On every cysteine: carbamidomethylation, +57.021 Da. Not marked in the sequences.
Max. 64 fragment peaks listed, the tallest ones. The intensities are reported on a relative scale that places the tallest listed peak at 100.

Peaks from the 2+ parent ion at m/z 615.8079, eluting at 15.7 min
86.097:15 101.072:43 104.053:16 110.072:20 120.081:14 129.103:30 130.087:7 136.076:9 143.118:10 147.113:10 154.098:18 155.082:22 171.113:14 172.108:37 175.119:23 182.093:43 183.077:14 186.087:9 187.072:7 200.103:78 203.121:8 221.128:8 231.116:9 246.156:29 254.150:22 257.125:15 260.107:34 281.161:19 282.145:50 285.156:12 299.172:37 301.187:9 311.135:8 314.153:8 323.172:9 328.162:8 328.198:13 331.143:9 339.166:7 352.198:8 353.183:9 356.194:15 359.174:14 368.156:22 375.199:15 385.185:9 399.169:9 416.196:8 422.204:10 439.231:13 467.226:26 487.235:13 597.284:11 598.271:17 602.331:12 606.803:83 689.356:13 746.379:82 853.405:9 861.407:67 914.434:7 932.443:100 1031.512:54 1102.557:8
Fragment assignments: 175.119 (y1 +R), 246.156 (y2 +A), 375.199 (y3 +E), 602.331 (y5 +NI), 689.356 (y6 +S), 746.379 (y7 +G), 861.407 (y8 +D), 932.443 (y9 +A), 1031.512 (y10 +V), 1102.557 (y11 +A), 200.103 (b2 +QA), 299.172 (b3 +V), 422.204 (y8-H2O++), 914.434 (y9-H2O), 182.093 (b2-H2O), 183.077 (b2-NH3), 281.161 (b3-H2O), 282.145 (b3-NH3), 352.198 (b4-H2O), 353.183 (b4-NH3), 467.226 (b5-H2O), 101.072 (a1), 172.108 (a2), 606.803 (precursor-H2O++), 143.118 (int AV-CO), 171.113 (int AV), 187.072 (int AD), 86.097 (immonium L/I)
Shortlist:
1) QAVADGSNIEAR - secure, 99%
Formula: C49H83N17O20; Monoisotopic mass: 1229.6000 Da; Intensity explained: 66%; From protein: L-threonine dehydrogenase (yiaY, A0A6L9JEP0); Position in protein: 229-240; Taxon: Photorhabdus laumondii; Precursor neutral mass: 1229.601 Da; Residues whose order the peaks leave open: N8-I9

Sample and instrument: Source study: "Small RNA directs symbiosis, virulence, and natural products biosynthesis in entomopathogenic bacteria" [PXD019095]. Source species: Photorhabdus laumondii. Digestion of the proteins employed trypsin. What were the spectra measured on? Q Exactive.